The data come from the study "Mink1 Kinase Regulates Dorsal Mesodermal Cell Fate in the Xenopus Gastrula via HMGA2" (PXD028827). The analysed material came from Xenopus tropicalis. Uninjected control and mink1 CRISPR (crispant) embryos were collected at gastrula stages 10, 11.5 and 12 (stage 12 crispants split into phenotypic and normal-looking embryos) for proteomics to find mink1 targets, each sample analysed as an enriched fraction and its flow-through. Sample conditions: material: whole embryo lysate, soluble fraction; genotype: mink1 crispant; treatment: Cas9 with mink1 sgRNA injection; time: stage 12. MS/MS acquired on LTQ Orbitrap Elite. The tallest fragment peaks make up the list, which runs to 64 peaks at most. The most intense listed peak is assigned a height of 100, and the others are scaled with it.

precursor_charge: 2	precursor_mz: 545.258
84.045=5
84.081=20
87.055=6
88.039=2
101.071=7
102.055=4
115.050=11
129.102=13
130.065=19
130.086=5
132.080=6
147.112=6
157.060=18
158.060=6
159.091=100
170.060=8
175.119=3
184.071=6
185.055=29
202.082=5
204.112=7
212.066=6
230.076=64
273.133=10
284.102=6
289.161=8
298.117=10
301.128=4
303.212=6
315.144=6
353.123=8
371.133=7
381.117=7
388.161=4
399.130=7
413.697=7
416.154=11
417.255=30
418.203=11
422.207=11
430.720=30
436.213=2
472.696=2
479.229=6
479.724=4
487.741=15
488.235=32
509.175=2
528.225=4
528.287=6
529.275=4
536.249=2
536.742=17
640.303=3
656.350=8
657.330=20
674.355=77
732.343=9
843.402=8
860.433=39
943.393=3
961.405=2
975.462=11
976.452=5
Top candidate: NN[+0.9840]WQENRK (more likely than not); or N[+0.9840]NWQENRK (less likely)
Observed mass: 1088.501 Da
Marked peaks for the first candidate:
immonium E-18 84.045
immonium K-17 84.081
a1 87.055
immonium Q 101.071
immonium E 102.055
y1-18 129.102
y1-17 130.086
y1 147.112
immonium W 159.091
a2 202.082
b2-18 212.066
b2 230.076
y2 303.212
int WQ 315.144
a3 388.161
b3-17 399.130
b3 416.154
y3 417.255
y6-17^2 422.207
y6^2 430.720
y7-18^2 479.229
y7-17^2 479.724
y7^2 488.235
y4-18 528.287
y4-17 529.275
precursor-18^2 536.249
precursor-17^2 536.742
y5-18 656.350
y5-17 657.330
y5 674.355
y6-17 843.402
y6 860.433
b7 943.393
y7 975.462
y7 isotope 976.452